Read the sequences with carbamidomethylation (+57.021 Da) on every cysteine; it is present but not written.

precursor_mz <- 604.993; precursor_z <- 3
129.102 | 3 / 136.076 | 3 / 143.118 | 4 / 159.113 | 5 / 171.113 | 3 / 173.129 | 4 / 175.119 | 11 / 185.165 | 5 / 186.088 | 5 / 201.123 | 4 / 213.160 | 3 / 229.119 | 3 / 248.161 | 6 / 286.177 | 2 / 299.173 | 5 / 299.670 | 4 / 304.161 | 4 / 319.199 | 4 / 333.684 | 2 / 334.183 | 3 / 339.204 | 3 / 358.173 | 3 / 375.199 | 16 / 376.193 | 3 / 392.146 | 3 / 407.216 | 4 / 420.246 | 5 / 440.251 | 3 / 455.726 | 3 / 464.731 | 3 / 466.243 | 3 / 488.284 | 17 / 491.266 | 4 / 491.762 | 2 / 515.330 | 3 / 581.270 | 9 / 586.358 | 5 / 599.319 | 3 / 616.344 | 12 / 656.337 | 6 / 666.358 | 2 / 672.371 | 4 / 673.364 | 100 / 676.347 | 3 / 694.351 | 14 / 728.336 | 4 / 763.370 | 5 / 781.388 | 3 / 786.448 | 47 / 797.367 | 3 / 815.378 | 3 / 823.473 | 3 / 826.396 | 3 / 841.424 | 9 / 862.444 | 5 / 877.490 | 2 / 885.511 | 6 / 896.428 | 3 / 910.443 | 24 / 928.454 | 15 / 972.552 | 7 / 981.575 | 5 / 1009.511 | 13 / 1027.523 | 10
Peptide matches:
1) LSHQDLFSVLGQLAER - near certain
PTMs: none | Explained intensity: 79% | Backbone bonds with an ion: 13 of 15 | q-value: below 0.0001 | Source protein: Metalloprotease TldD (tldD, A0A6L9JU71) | Protein positions: 16-31 | Taxon: Photorhabdus laumondii | Residues whose order the peaks leave open: L1-S2, H3-Q4
Peaks accounted for:
129.102 | 3 none / 136.076 | 3 none / 143.118 | 4 int. LG-CO / 159.113 | 5 none / 171.113 | 3 int. LG / 173.129 | 4 a2 / 175.119 | 11 y1 / 185.165 | 5 int. VL-CO / 186.088 | 5 int. GQ / 201.123 | 4 b2 / 213.160 | 3 int. VL / 229.119 | 3 int. DL / 248.161 | 6 none / 286.177 | 2 none / 299.173 | 5 int. LGQ / 299.670 | 4 y5-H2O(2+) / 304.161 | 4 y2 / 319.199 | 4 none / 333.684 | 2 none / 334.183 | 3 none / 339.204 | 3 none / 358.173 | 3 y3-NH3 / 375.199 | 16 y3 / 376.193 | 3 int. DLF / 392.146 | 3 none / 407.216 | 4 none / 420.246 | 5 none / 440.251 | 3 none / 455.726 | 3 b8-H2O(2+) / 464.731 | 3 b8(2+) / 466.243 | 3 b4 / 488.284 | 17 y4 / 491.266 | 4 none / 491.762 | 2 none / 515.330 | 3 none / 581.270 | 9 b5 / 586.358 | 5 none / 599.319 | 3 b11(2+) / 616.344 | 12 y5 / 656.337 | 6 y6-NH3 / 666.358 | 2 a6 / 672.371 | 4 none / 673.364 | 100 y6 / 676.347 | 3 b6-H2O / 694.351 | 14 b6 / 728.336 | 4 none / 763.370 | 5 none / 781.388 | 3 none / 786.448 | 47 y7 / 797.367 | 3 none / 815.378 | 3 none / 823.473 | 3 none / 826.396 | 3 none / 841.424 | 9 b7 / 862.444 | 5 none / 877.490 | 2 none / 885.511 | 6 y8 / 896.428 | 3 none / 910.443 | 24 b8-H2O / 928.454 | 15 b8 / 972.552 | 7 y9 / 981.575 | 5 none / 1009.511 | 13 b9-H2O / 1027.523 | 10 b9

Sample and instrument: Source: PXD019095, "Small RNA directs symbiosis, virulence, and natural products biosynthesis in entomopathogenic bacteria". The material is from Photorhabdus laumondii. Digested with trypsin. Acquisition instrument: Q Exactive.